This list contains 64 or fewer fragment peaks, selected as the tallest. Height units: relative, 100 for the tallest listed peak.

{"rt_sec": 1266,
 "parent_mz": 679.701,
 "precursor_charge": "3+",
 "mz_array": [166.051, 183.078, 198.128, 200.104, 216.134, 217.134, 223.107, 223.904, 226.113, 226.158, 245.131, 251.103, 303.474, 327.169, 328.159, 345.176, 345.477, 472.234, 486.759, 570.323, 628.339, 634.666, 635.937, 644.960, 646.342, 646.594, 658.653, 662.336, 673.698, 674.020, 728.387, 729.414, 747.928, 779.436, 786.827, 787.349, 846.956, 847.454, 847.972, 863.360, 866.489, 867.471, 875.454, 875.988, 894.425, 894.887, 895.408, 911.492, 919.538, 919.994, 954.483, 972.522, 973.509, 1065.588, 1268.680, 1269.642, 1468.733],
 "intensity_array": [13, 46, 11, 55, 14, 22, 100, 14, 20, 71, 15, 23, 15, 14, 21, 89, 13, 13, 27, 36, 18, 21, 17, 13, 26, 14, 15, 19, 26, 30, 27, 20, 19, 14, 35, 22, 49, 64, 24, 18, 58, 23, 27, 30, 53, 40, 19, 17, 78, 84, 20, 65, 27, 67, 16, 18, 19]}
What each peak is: {"345.18": "y3", "1065.59": "b11", "972.52": "y9", "847.45": "b17++ iso1", "200.10": "b2", "846.96": "b17++", "183.08": "b2-NH3", "570.32": "y5", "674.02": "prec-NH3+++", "875.99": "y17++", "486.76": "y9++", "875.45": "y8", "728.39": "y7", "673.70": "prec-H2O+++", "646.34": "b13-H2O++", "867.47": "y17-NH3++", "327.17": "y3-H2O"}
ID: AQSGPVRSGPKPFSAPKPQT [0.90]
Molecular formula: C90H145N27O27
Monoisotopic mass: 2036.0803 Da
Share of listed intensity explained: 39%
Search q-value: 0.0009
Protein match: Adenylyl cyclase-associated protein 1 (CAP1, Q01518)
Location: 288-307
Residues the ladder does not order: A1-Q2, G4-K11, S14-A15, P16-K17, P18-T20

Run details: Species sampled: Homo sapiens. Experimental condition: material: blood serum; clinical group: healthy; extract: endogenous peptides (below 10 kDa ultrafiltrate, C18 desalted). These are peptides measured without any protease digest. Mass spectrometer: Q Exactive HF.